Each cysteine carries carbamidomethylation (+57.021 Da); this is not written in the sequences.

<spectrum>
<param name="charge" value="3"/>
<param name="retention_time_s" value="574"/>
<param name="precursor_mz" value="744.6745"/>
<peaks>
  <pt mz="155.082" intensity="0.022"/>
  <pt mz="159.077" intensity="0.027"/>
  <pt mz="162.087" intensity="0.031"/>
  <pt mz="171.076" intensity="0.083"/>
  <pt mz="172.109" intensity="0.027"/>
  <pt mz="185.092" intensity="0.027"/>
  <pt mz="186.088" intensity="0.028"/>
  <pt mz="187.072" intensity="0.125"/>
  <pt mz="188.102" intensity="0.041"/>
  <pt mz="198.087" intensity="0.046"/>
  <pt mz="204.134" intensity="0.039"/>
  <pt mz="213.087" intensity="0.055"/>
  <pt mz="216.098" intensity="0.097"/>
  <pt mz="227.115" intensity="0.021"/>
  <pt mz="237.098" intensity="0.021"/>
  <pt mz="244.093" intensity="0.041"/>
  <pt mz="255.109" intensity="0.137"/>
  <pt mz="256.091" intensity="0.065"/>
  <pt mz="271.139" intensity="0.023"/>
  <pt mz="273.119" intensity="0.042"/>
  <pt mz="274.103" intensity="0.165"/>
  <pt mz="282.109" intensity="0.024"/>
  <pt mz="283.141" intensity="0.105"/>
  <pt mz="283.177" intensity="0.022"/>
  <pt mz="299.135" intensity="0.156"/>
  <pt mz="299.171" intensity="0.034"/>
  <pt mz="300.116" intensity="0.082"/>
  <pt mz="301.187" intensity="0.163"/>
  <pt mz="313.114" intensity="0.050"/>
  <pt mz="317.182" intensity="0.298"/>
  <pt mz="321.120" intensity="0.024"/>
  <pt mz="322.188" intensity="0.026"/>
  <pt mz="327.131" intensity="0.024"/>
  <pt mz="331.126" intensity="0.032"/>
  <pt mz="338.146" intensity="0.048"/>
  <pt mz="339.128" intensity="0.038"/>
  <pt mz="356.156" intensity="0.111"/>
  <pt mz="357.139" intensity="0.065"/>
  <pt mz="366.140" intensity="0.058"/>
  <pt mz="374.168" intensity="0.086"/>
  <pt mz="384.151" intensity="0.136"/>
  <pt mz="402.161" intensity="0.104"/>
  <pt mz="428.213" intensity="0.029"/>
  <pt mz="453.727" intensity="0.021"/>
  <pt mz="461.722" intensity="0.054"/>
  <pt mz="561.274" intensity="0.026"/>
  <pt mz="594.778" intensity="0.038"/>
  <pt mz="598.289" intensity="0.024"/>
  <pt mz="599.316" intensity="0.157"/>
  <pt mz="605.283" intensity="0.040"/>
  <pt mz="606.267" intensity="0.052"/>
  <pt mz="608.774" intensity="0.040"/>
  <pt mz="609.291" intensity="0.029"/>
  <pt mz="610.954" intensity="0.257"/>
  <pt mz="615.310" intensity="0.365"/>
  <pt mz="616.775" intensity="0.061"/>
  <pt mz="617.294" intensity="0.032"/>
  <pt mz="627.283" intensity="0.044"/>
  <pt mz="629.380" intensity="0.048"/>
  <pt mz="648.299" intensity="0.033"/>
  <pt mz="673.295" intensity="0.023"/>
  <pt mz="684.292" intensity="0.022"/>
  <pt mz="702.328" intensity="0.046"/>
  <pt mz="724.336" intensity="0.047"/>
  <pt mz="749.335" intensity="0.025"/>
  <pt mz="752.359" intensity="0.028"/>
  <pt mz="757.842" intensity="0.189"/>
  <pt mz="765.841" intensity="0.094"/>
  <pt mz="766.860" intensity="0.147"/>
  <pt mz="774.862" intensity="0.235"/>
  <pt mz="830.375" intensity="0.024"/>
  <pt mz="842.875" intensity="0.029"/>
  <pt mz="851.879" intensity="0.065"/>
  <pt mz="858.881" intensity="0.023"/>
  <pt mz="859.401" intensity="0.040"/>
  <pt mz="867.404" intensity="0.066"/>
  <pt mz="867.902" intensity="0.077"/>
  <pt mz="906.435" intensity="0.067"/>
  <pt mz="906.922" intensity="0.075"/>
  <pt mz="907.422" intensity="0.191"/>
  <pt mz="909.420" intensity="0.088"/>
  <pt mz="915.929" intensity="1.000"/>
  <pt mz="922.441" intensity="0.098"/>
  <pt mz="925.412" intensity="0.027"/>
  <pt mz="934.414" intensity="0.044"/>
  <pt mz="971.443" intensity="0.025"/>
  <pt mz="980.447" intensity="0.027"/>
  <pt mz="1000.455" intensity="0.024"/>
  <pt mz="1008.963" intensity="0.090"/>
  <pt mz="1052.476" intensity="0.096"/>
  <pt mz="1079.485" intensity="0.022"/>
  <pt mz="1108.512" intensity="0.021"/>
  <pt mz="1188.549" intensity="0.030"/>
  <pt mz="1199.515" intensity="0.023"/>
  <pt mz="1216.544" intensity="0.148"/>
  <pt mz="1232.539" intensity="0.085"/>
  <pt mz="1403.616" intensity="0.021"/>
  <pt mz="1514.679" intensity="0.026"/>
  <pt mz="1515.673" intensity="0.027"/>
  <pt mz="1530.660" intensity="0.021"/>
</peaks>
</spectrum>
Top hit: GASGEPGQP(ox)GRDGQP(ox)GHP(ox)GQP(ox)GK (55%); else GASGEP(ox)GQPGRDGQP(ox)GHP(ox)GQP(ox)GK (10%)
These differ only in where the modification sits.
Identified fragments (top candidate): int PG 155.082; int AS 159.077; int P(ox)G 171.076; int GQ 186.088; int GE 187.072; a3 188.102; b3-H2O 198.087; y2 204.134; b3 216.098; b4-H2O 255.109; int SGE-H2O 256.091; b4 273.119; int SGE 274.103; int PGQ 283.141; int GQP(ox) 299.135; y3-H2O 299.171; y3 317.182; int GQP(ox)G 356.156; a5 374.168; b5-H2O 384.151; b5 402.161; y4-NH3 428.213; y9^2+ 461.722; y6 615.310; int P(ox)GRDGQ 627.283; b8 684.292; y15^2+ 774.862; y16-NH3^2+ 830.375; y17-NH3^2+ 858.881; y17^2+ 867.404; y17^2+ iso1 867.902; y18-H2O^2+ 906.922; y18-NH3^2+ 907.422; y18^2+ 915.929; y9 922.441; y19-H2O^2+ 971.443; y19^2+ 980.447; y20-NH3^2+ 1000.455; y20^2+ 1008.963; y21^2+ 1052.476; y22-NH3^2+ 1079.485

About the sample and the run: Species in the dataset: Caenorhabditis elegans and Homo sapiens. Digestion of the proteins employed trypsin. Spectra from Q Exactive HF, fragmentation method HCD.